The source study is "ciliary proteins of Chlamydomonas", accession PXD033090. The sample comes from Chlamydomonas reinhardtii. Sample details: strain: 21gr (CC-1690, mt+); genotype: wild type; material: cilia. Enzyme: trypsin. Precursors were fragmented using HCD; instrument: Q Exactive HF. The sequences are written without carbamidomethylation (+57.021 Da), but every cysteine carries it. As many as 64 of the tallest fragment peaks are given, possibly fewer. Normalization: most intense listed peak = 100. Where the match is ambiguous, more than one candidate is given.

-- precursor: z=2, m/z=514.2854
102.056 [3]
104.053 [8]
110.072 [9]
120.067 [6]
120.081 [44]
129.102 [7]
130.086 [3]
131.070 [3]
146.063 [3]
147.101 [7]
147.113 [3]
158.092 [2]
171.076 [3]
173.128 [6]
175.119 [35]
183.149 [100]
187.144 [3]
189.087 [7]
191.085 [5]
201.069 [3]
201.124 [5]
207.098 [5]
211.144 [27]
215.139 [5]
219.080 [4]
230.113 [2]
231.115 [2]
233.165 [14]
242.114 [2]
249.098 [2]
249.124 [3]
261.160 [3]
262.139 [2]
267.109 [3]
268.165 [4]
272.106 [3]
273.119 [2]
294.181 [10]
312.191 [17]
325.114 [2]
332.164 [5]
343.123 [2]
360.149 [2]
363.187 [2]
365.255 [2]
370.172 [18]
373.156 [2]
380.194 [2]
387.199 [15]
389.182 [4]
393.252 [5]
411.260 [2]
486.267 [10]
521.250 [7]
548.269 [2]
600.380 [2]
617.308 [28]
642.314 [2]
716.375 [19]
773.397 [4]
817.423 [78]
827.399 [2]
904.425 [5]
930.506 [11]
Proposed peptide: PITVMVPDR
ID confidence: 99%
Modified residues: none
Elemental formula: C45H78N12O13S
Mass error: +3.0 ppm
Matched intensity: 68%
Bonds covered: 7 of 8
Neutral mass: 1026.556 Da
Annotation: {"y1": 175.119, "y3": 387.199, "y4": 486.267, "y5": 617.308, "y6": 716.375, "y7": 817.423, "y8": 930.506, "b2": 211.144, "b3": 312.191, "b4": 411.260, "y1-NH3": 158.092, "y2-NH3": 273.119, "y3-NH3": 370.172, "b3-H2O": 294.181, "b4-H2O": 393.252, "a2": 183.149, "internal TV-CO": 173.128, "internal IT-CO": 187.144, "internal TV": 201.124, "internal IT": 215.139, "internal VM": 231.115, "internal TVM": 332.164, "Imm-M": 104.053}